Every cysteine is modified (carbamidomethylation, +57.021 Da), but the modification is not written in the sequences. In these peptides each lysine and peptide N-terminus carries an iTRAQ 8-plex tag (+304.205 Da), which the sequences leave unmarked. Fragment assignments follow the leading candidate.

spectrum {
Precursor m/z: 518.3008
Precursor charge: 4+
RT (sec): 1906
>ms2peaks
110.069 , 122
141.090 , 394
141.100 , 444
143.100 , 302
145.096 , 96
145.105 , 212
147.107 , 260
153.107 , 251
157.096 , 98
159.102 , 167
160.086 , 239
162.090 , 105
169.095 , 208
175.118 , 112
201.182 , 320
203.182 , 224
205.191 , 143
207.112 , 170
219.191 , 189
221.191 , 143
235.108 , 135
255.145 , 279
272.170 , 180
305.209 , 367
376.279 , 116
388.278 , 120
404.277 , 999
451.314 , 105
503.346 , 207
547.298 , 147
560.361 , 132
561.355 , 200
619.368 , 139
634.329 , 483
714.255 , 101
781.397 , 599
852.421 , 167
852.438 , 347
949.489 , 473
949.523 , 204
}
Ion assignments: 141.100 (int(PA-CO)), 157.096 (int(VG)), 169.095 (int(PA)), 175.118 (y1), 207.112 (int(FS-CO)), 235.108 (int(FS)), 255.145 (y2-NH3), 272.170 (y2), 305.209 (tag ion), 376.279 (a1), 404.277 (b1), 503.346 (b2), 547.298 (y4), 560.361 (b3), 561.355 (b5^2), 619.368 (int(GEK)), 634.329 (y5), 781.397 (y6), 852.438 (y7), 949.489 (y8)
Suggested sequence: VVGEKPAFSFQPR
Confidence: firm
Precursor mass error: -6.9 ppm
Source protein: Serine--tRNA ligase, mitochondrial (Sars2, Q9JJL8)
Protein positions: 191-203
Observed mass: 2069.174 Da
Order taken from the database: E4-K5, F10-Q11

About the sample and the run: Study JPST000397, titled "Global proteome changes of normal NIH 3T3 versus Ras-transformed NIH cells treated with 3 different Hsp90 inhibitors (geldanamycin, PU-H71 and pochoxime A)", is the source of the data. The material is from Mus musculus. Experimental condition: material: cultured fibroblast cells; time: 24 h treatment; medium: DMEM with 10% fetal bovine serum; mixed in run: normal NIH-3T3 and Ras-transformed NIH-3T3 cells treated with vehicle (DMSO), geldanamycin, PU-H71 or pochoxime A. Digest: trypsin. Instrument of acquisition: TripleTOF 5600.